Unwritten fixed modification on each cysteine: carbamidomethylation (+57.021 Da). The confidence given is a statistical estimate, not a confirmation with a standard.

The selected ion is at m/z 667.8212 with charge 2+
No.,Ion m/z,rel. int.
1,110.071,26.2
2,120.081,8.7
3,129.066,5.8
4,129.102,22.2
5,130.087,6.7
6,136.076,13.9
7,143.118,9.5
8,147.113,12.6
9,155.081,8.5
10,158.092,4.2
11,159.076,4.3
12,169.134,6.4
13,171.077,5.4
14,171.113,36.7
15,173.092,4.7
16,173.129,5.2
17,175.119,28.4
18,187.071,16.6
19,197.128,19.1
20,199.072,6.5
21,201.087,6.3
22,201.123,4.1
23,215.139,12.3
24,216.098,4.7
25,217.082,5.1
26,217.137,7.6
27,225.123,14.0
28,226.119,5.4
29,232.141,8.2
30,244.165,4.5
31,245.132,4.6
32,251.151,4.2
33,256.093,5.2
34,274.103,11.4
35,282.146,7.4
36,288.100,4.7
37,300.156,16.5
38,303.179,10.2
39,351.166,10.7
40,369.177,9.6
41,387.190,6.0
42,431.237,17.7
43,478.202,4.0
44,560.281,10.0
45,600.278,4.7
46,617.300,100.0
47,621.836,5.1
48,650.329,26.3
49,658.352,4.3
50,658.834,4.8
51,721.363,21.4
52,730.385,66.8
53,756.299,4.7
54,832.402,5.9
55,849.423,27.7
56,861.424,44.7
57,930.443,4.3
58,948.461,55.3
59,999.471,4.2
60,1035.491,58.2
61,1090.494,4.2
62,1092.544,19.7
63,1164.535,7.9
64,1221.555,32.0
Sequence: LGQ(deam)SSMLGEQGAR
Reliability: 0.99
Modified residues: deamidation on Q3
Formula: C53H91N17O21S
Precursor mass error: -1.3 ppm
Bonds covered: 11 of 12
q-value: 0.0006
From protein: Laminin subunit beta-3 (LAMB3, Q13751)
Order not shown by the fragments: G11-A12
Ion assignments:
- int GA, 129.066
- a2, 143.118
- y1-NH3, 158.092
- int GQ(deam)-CO, 159.076
- b2, 171.113
- y1, 175.119
- int GQ(deam), 187.071
- int Q(deam)S-H2O, 199.072
- int Q(deam)S, 217.082
- int ML-CO, 217.137
- int ML, 245.132
- int GQ(deam)S-H2O, 256.093
- int GQ(deam)S, 274.103
- b3-H2O, 282.146
- b3, 300.156
- y3, 303.179
- b4-H2O, 369.177
- b4, 387.190
- y4, 431.237
- y5, 560.281
- y6-NH3, 600.278
- y6, 617.300
- y7, 730.385
- y8, 861.424
- y9-H2O, 930.443
- y9, 948.461
- y10, 1035.491
- y11, 1164.535
- y12, 1221.555

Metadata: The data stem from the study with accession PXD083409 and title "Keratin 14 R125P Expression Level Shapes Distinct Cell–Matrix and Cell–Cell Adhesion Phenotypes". Taxon: Homo sapiens. Recorded for this sample: material: integrin adhesion complexes from keratinocytes; time: 72 h culture; extract: DTBP-crosslinked integrin adhesion complex isolation, in-gel trypsin digestion. Digested with trypsin. Instrument of acquisition: Q Exactive HF.